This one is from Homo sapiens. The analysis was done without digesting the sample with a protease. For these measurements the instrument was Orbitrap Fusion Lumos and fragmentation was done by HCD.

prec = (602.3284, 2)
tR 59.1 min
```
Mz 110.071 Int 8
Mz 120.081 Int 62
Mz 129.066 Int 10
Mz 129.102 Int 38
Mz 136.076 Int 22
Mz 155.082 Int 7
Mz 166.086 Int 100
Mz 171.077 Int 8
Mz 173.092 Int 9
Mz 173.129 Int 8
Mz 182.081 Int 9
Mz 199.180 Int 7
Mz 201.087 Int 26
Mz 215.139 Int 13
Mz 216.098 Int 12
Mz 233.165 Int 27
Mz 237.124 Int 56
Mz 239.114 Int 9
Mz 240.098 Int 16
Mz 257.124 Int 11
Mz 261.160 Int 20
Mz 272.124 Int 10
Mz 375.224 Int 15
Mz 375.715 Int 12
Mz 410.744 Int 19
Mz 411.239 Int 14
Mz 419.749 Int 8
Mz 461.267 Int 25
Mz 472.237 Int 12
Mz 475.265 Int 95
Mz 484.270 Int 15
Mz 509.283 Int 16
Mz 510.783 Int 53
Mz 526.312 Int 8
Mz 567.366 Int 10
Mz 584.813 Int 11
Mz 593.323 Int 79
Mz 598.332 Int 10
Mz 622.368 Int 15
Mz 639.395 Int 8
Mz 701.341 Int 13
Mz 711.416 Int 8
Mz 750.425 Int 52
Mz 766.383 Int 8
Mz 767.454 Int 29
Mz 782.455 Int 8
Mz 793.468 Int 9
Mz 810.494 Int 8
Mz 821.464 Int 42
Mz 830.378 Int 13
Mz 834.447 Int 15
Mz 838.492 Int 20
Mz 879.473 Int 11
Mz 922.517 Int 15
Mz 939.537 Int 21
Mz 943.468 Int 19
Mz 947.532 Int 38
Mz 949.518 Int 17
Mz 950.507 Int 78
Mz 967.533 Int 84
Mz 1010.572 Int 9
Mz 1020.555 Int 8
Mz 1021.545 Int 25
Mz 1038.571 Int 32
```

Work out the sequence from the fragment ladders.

Precursor m/z 602.3284, charge 2+, neutral mass 1202.642 Da.

y ladder, read from the C-terminal end, beginning with water plus a proton (19.018):
y1 166.086: +147.068 = F
y2 237.124: +71.038 = A
y 834.447: +597.323 = an open gap
y 947.532: +113.085 = L/I
From the final y ion to the full peptide (MH+): 256.12 = maybe Q + Q

The b ladder begins at 1.007 (a proton) and is read from the N-terminus:
b2 257.124: +256.117 = maybe Q + Q
b4 526.312: +269.188 = perhaps L/I + R (order unknown)
b5 639.395: +113.083 = L/I
b6 767.454: +128.059 = Q
b7 838.492: +71.038 = A
b8 967.533: +129.041 = E
b9 1038.571: +71.038 = A
Gap between the last b ion and the whole peptide (MH+, less water): 147.07 = F

Between the cleavages of b 526.312 and y 834.447, by the precursor mass: 156.10 = R

Sequence with mass gaps: <gap 256.117>LRLQAEAF. Leu and Ile weigh the same, so both are written L.

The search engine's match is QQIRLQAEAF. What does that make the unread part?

QQ accounts for the 256.117 gap (calc. 256.117).
The whole peptide comes to 1202.641 Da, against 1202.642 measured.

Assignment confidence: 0.99
Labelled peaks: imm F (120.081) | y1 (166.086) | int. AE-CO (173.092) | int. AE (201.087) | y2 (237.124) | b2-H2O (239.114) | b2-NH3 (240.098) | b2 (257.124) | int. AEA (272.124) | b6-H2O^2+ (375.224) | b6-NH3^2+ (375.715) | b7-H2O^2+ (410.744) | b7-NH3^2+ (411.239) | b7^2+ (419.749) | b8-H2O^2+ (475.265) | b8^2+ (484.270) | b4-NH3 (509.283) | b9-H2O^2+ (510.783) | b4 (526.312) | precursor-H2O^2+ (593.323) | b5-NH3 (622.368) | b5 (639.395) | b6-NH3 (750.425) | b6 (767.454) | a7 (810.494) | b7-NH3 (821.464) | y7 (834.447) | b7 (838.492) | a8 (939.537) | y8 (947.532) | b8-H2O (949.518) | b8-NH3 (950.507) | b8 (967.533) | a9 (1010.572) | b9-H2O (1020.555) | b9-NH3 (1021.545) | b9 (1038.571)